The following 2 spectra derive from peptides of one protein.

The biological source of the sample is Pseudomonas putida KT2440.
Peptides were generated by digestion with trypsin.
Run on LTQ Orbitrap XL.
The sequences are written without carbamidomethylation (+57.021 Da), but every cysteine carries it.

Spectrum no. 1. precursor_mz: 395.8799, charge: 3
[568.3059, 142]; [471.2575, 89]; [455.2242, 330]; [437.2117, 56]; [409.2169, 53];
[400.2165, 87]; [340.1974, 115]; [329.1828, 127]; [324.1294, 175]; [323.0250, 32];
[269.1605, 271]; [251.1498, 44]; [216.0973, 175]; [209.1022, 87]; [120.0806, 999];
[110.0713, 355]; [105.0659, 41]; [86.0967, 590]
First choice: SQLAAFLDAHL
Reliability: 85%
Could also be: SQLAAFLDAHI (10%)
The I/L forms fit the peaks equally well.
Fragment matches, taking the likeliest candidate: {"y2": 269.1605, "y3": 340.1974, "y4": 455.2242, "y5": 568.3059, "b2": 216.0973, "b3": 329.1828, "b4": 400.2165, "b5": 471.2575, "y2-H2O": 251.1498, "y4-H2O": 437.2117, "AH internal": 209.1022, "DAH internal": 324.1294, "imm. L/I": 86.0967, "imm. H": 110.0713, "imm. F": 120.0806}

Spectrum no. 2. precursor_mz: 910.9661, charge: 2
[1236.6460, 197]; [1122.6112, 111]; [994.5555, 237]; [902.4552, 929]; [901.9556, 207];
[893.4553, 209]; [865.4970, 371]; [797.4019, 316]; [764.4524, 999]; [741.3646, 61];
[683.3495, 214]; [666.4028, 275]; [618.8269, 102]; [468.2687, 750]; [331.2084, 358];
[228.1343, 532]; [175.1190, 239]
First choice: LNIDENQETPAKHGVR
Reliability: 99%
Fragment matches: {"y1": 175.1190, "y3": 331.2084, "y4": 468.2687, "y7": 764.4524, "y8": 865.4970, "y10": 1122.6112, "y11": 1236.6460, "y11 2+": 618.8269, "y12 2+": 683.3495, "y14 2+": 797.4019, "b2": 228.1343, "parent-H2O 2+": 901.9556, "parent-NH3 2+": 902.4552}

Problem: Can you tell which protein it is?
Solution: Thioredoxin (trxA, Q88CG6).

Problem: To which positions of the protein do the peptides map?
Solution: LNIDENQETPAKHGVR (60-75), SQLAAFLDAHL (99-109).

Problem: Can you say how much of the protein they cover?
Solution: They cover 27 of 109 residues (25%).